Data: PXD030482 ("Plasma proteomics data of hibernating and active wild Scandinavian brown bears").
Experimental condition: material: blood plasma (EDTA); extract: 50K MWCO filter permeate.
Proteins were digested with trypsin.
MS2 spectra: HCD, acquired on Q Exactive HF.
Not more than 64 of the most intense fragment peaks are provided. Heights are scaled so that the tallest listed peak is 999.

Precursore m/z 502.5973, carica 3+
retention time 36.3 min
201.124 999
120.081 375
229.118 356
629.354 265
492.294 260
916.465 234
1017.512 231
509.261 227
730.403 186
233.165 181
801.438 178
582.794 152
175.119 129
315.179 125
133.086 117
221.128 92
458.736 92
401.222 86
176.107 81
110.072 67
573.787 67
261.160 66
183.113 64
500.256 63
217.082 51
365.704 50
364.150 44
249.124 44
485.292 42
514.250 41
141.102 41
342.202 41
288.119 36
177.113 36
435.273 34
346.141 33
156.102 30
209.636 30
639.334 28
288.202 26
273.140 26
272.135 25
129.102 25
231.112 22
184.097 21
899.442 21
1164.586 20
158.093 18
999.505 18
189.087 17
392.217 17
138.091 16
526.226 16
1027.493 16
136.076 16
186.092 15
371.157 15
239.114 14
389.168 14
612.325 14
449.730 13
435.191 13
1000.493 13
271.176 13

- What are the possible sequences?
  DLLFTDATHGFLR
Estimated probability: 99%
Competing matches: none

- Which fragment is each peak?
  {"110.072": "H immonium", "120.081": "F immonium", "158.093": "y1-17", "175.119": "y1", "189.087": "TD-28 internal", "201.124": "a2", "217.082": "TD internal", "221.128": "FT-28 internal", "229.118": "b2", "231.112": "FT-18 internal", "233.165": "LF-28 internal", "239.114": "TH internal", "249.124": "FT internal", "261.160": "LF internal", "271.176": "y2-17", "288.119": "TDA internal", "288.202": "y2", "315.179": "y5(2+)", "342.202": "b3", "346.141": "FTD-18 internal", "364.150": "FTD internal", "365.704": "y6(2+)", "389.168": "TDAT internal", "392.217": "y7-18(2+)", "401.222": "y7(2+)", "435.191": "FTDA internal", "435.273": "y3", "449.730": "y8-18(2+)", "458.736": "y8(2+)", "492.294": "y4", "500.256": "y9-18(2+)", "509.261": "y9(2+)", "573.787": "y10-18(2+)", "582.794": "y10(2+)", "612.325": "y5-17", "629.354": "y5", "639.334": "y11(2+)", "730.403": "y6", "801.438": "y7", "899.442": "y8-17", "916.465": "y8", "999.505": "y9-18", "1000.493": "y9-17", "1017.512": "y9", "1164.586": "y10"}

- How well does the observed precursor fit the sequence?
  The theoretical value, m/z 502.5964, yields a relative error of +1.8 ppm.

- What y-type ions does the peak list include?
  y1, y2, y3, y4, y5, y6, y7, y8, y9, y10 and y11.

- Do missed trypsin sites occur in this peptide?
  Missed cleavages: none.

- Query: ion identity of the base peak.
  At m/z 201.124 the ion is a2, which denotes the first 2 residues (DL), charge 1+, minus CO.